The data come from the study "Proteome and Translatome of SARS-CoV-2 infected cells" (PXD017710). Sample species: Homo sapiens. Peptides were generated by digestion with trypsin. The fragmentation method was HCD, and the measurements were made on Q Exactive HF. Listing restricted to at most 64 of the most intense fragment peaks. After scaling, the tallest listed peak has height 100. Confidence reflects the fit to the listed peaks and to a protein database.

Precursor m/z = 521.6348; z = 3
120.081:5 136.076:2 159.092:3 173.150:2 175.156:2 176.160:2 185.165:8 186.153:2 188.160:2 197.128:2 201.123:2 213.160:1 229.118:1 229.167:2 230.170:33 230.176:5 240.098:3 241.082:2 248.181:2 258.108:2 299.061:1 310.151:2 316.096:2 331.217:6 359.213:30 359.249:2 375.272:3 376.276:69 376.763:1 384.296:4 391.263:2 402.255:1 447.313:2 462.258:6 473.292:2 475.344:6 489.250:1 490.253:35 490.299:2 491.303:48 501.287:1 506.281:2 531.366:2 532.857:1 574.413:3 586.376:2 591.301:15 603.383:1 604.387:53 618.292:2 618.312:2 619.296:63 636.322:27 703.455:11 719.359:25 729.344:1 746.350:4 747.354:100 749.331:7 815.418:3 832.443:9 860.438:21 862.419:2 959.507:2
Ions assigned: internal LV-CO at 185.17, internal LD-CO at 201.12, internal LV at 213.16, internal LD at 229.12, tag ion at 230.17, internal EQ-H2O at 240.10, internal EQ at 258.11, a1 at 331.22, b1 at 359.21, y1-NH3 at 359.25, y1 at 376.28, a2 at 462.26, y2-H2O at 473.29, b2 at 490.25, y2 at 491.30, y3-H2O at 586.38, a3 at 591.30, y3 at 604.39, b3 at 619.30, y4 at 703.46, a4 at 719.36, b4-H2O at 729.34, b4 at 747.35, a5 at 832.44, b5 at 860.44, b6 at 959.51
Peptide matches:
  (+229.16)-EMEQLVLDK(+229.16) (secure, 99%)
Modifications: a TMT 6/10/11-plex tag on the N-terminus and a TMT 6/10/11-plex tag on K9 | Bond coverage: 8 of 8 | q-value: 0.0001 | Protein: Synapse-associated protein 1 (SYAP1, Q96A49) | Observed mass: 1561.883 Da